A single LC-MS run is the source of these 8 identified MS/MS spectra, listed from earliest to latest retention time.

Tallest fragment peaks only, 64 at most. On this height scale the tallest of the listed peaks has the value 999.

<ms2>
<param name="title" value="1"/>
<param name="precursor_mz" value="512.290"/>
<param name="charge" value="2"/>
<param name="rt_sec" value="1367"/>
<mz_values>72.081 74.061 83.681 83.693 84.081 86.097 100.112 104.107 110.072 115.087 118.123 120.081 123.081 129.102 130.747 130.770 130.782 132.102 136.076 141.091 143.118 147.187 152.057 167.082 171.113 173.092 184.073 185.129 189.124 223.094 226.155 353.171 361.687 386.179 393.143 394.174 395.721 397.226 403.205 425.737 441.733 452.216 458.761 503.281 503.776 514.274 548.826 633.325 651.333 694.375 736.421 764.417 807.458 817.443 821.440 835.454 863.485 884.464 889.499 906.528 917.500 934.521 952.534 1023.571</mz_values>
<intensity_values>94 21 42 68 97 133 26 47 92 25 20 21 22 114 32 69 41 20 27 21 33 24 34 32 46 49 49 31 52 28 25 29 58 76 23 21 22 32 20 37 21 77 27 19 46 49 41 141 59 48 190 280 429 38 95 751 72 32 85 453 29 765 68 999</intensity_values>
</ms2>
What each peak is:
- y2 +VA, 189.124
- b3 +NRD, 386.179
- b4 +K, 514.274
- b5 +H, 651.333
- b6 +L, 764.417
- b7 +A, 835.454
- b8 +V, 934.521
- y2-H2O, 171.113
- b5-H2O, 633.325
- b7-H2O, 817.443
- b8-NH3, 917.500
- b8-H2O^2, 458.761
- a6, 736.421
- a7, 807.458
- a8, 906.528
- p-H2O^2, 503.281
- p-NH3^2, 503.776
- p, 1023.571
- int LA, 185.129
- Imm-V, 72.081
- Imm-K-NH3, 84.081
- Imm-L/I, 86.097
- Imm-H, 110.072
Peptide: NRDKHLAVA (99%)

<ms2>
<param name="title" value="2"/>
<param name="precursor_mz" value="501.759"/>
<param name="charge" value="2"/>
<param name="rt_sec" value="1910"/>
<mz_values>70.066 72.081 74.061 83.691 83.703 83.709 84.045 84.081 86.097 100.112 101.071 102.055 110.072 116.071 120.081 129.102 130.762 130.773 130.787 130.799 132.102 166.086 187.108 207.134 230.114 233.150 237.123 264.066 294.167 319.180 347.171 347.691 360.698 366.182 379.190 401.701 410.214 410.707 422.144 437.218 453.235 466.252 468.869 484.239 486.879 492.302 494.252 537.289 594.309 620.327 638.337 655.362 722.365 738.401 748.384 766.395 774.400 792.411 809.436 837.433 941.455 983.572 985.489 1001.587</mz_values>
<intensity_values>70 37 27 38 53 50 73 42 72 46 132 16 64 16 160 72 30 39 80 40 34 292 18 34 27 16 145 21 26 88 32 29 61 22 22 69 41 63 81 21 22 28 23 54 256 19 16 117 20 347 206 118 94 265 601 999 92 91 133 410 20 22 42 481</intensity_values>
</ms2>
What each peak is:
- y1 +F, 166.086
- y2 +A, 237.123
- b2 +HR, 294.167
- b4 +AT, 466.252
- b5 +A, 537.289
- b6 +T, 638.337
- b7 +Q, 766.395
- b8 +A, 837.433
- y3-H2O, 347.171
- b6-H2O, 620.327
- b7-H2O, 748.384
- b8-H2O^2, 410.214
- b8-NH3^2, 410.707
- a7, 738.401
- a8, 809.436
- int TQ, 230.114
- Imm-T, 74.061
- Imm-Q-NH3, 84.045
- Imm-Q, 101.071
- Imm-H, 110.072
- Imm-F, 120.081
Peptide: HRATATQAF (99%)

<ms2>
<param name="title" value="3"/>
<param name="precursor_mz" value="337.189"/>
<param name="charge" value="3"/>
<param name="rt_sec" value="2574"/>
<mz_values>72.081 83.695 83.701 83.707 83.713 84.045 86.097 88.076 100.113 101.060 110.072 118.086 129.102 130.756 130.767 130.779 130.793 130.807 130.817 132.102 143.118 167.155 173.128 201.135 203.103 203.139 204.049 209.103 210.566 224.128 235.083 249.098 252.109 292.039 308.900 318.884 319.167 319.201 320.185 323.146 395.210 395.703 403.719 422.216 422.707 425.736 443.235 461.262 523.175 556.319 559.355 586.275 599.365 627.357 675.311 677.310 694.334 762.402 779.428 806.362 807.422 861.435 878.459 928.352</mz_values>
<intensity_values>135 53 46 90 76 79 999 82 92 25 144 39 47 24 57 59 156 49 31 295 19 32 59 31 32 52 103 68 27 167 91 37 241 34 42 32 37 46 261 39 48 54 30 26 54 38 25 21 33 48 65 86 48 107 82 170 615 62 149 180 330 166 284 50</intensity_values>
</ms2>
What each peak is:
- y1 +L, 132.102
- y2 +A, 203.139
- y5 +SRI, 559.355
- b2 +NH, 252.109
- b3 +A, 323.146
- b6 +QSR, 694.334
- b7 +I, 807.422
- b8 +A, 878.459
- b2-NH3, 235.083
- b6-NH3, 677.310
- b7-H2O^2, 395.210
- b7-NH3^2, 395.703
- b8-NH3, 861.435
- a7, 779.428
- int HA, 209.103
- int AQSR, 443.235
- Imm-Q-NH3, 84.045
- Imm-L/I, 86.097
- Imm-H, 110.072
Peptide: NHAQSRIAL (99%)

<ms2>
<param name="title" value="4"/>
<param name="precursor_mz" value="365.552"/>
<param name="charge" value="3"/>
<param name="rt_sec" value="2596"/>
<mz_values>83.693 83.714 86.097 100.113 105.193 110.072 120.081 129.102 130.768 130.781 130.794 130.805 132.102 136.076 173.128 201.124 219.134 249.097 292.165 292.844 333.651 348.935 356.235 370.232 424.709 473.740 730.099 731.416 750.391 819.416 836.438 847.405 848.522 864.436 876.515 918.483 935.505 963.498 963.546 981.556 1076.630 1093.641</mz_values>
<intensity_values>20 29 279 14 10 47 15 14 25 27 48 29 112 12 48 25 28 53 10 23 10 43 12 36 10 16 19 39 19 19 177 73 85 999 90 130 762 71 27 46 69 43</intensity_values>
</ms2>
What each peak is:
- y1 +L, 132.102
- y2 +S, 219.134
- b6^2, 370.232
- b7 +H, 876.515
- b8 +S, 963.546
- y2-H2O, 201.124
- a7, 848.522
- Imm-L/I, 86.097
- Imm-H, 110.072
Peptide: RRIEIAHSL (90%)

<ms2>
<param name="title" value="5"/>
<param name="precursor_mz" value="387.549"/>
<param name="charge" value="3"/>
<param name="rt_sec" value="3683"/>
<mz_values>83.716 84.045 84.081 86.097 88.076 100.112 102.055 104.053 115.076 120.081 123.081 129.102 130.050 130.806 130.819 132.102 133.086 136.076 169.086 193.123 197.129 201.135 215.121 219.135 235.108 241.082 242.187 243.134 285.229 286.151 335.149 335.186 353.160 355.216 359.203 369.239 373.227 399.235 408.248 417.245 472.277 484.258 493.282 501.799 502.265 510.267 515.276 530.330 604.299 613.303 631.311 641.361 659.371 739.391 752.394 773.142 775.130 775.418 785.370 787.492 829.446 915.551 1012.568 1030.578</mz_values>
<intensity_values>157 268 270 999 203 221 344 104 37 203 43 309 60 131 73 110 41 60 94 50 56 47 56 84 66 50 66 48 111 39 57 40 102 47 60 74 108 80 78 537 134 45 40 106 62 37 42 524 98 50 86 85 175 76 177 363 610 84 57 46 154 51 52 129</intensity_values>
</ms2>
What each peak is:
- y1 +L, 132.102
- y3 +RE, 417.245
- y4 +I, 530.330
- y5 +E, 659.371
- b2 +KL, 242.187
- b3 +M, 373.227
- b4 +E, 502.265
- b5 +E, 631.311
- b8^2 +IRE, 515.276
- y2-H2O, 243.134
- y3-H2O, 399.235
- y5-H2O, 641.361
- b3-H2O, 355.216
- b4-H2O, 484.258
- b5-H2O, 613.303
- Imm-E-H2O, 84.045
- Imm-K-NH3, 84.081
- Imm-L/I, 86.097
- Imm-E, 102.055
- Imm-M, 104.053
Peptide: KLMEEIREL (99%)

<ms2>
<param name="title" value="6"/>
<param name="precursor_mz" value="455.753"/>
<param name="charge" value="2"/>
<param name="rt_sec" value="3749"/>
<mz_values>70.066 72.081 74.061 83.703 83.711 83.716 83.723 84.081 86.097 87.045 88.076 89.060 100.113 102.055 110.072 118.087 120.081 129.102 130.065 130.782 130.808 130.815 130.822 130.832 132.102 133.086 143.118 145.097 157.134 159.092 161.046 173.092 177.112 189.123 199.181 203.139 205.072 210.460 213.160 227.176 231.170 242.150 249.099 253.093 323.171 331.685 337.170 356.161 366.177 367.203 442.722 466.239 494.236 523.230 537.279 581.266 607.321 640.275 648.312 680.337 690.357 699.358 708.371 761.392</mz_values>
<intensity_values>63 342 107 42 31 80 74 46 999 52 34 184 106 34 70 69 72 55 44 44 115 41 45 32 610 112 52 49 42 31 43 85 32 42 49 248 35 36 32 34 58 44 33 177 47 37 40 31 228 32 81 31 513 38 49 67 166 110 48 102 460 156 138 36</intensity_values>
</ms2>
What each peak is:
- y1 +L, 132.102
- y2 +A, 203.139
- b2 +DH, 253.093
- b3 +I, 366.177
- b4 +Q, 494.236
- b5 +I, 607.321
- b6 +T, 708.371
- b6-H2O, 690.357
- b7-H2O, 761.392
- a4, 466.239
- int TA-CO, 145.097
- int TA, 173.092
- int IQ, 242.150
- Imm-T, 74.061
- Imm-L/I, 86.097
- Imm-H, 110.072
Peptide: DHIQITAL (99%)

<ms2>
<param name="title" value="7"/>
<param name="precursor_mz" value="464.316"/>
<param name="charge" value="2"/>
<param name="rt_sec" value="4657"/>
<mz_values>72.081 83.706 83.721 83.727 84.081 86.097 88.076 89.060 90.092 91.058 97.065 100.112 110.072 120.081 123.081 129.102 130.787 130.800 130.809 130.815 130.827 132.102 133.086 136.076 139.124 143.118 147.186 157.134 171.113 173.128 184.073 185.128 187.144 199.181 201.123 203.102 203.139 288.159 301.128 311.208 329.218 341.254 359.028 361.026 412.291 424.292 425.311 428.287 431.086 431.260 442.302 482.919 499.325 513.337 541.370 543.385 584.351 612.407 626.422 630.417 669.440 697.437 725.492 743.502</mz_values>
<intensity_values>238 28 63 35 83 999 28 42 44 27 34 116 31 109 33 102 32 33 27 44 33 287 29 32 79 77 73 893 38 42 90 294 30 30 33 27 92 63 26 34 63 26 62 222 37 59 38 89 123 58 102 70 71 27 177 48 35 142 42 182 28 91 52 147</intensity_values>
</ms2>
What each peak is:
- y1 +L, 132.102
- y2 +A, 203.139
- y5 +KLV, 543.385
- y6 +S, 630.417
- y7 +I, 743.502
- b2 +AI, 185.128
- b5 +ISK, 513.337
- b6 +L, 626.422
- b7 +V, 725.492
- y6-H2O, 612.407
- a2, 157.134
- int VA-CO, 143.118
- int VA, 171.113
- int IS-CO, 173.128
- int IS, 201.123
- int ISK-H2O, 311.208
- int ISK, 329.218
- int KLV, 341.254
- int KLVA, 412.291
- int SKLV, 428.287
- int IISK, 442.302
- Imm-V, 72.081
- Imm-K-NH3, 84.081
- Imm-L/I, 86.097
Peptide: AIISKLVAL (99%)

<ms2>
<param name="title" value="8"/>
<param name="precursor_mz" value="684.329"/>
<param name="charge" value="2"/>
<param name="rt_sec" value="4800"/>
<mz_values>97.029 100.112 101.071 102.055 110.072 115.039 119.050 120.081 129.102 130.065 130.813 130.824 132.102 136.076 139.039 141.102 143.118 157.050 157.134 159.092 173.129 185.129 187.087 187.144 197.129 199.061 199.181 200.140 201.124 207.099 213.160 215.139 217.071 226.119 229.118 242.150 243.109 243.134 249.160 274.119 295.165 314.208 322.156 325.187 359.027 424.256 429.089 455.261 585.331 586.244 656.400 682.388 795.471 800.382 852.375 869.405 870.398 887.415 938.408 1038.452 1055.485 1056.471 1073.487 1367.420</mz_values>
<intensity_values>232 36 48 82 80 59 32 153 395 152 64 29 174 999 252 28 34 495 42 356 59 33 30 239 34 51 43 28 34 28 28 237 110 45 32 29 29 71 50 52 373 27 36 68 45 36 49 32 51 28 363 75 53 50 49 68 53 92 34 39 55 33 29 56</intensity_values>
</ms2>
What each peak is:
- y1 +L, 132.102
- y2 +Y, 295.165
- b2 +TL, 215.139
- b3 +V, 314.208
- b7, 800.382
- b8 +S, 887.415
- b9 +W, 1073.487
- b2-H2O, 197.129
- b8-H2O, 869.405
- b9-H2O, 1055.485
- b9-NH3, 1056.471
- a2, 187.144
- int LV, 213.160
- int NQ, 243.109
- int SW, 274.119
- Imm-Q, 101.071
- Imm-E, 102.055
- Imm-Y, 136.076
- Imm-W, 159.092
Peptide: TLVDENQSWYL (99%)

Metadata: The sample was sourced from Homo sapiens. Recorded for this sample: material: lung tumor tissue; clinical group: non-small cell lung carcinoma; extract: MHC class I immunoprecipitation (W6/32), eluted peptides. Digestion protocol: none (no protease). Measured on orbitrap.